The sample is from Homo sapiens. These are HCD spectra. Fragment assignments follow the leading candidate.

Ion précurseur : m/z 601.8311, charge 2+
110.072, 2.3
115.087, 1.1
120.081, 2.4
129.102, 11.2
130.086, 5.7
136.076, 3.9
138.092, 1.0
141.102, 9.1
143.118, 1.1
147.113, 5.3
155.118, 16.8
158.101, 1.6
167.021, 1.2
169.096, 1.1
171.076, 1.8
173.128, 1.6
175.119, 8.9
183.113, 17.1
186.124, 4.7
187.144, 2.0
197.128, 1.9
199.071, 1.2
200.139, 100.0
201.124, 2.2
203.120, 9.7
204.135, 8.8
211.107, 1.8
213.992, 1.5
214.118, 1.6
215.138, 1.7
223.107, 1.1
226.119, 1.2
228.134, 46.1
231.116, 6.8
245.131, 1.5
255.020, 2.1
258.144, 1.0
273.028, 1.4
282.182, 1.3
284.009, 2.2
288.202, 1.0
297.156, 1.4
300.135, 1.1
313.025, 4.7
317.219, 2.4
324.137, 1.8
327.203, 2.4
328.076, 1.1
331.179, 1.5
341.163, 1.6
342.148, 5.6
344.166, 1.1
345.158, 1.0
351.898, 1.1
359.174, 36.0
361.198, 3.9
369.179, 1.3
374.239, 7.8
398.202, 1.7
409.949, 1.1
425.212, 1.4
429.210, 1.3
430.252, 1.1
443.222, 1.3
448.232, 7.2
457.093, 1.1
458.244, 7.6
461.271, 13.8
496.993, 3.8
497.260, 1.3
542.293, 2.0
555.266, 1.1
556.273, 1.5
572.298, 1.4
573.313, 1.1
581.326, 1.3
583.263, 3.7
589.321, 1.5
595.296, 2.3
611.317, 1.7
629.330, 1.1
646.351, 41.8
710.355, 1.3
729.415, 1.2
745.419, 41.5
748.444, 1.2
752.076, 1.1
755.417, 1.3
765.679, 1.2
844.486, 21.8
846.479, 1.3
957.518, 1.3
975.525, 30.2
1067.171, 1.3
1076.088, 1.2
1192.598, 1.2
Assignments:
147.113	y1 +K
204.135	y2 +G
317.219	y3 +L
374.239	y4 +G
461.271	y5 +S
646.351	y7 +GQ
745.419	y8 +V
844.486	y9 +V
975.525	y10 +M
228.134	b2 +NI
359.174	b3 +M
458.244	b4 +V
129.102	y1-H2O
130.086	y1-NH3
186.124	y2-H2O
572.298	y6-NH3
629.330	y7-NH3
957.518	y10-H2O
211.107	b2-NH3
341.163	b3-H2O
342.148	b3-NH3
200.139	a2
331.179	a3
203.120	internal MV-CO
231.116	internal MV
245.131	internal IM
258.144	internal SGL
Potential peptides:
1) NIMVVGQSGLGK (99%)
Modifications: none; Molecular formula: C51H91N15O16S; Precursor mass error: -1.0 ppm; Measured neutral mass: 1201.648 Da; Residues the ladder does not order: N1-I2, G6-Q7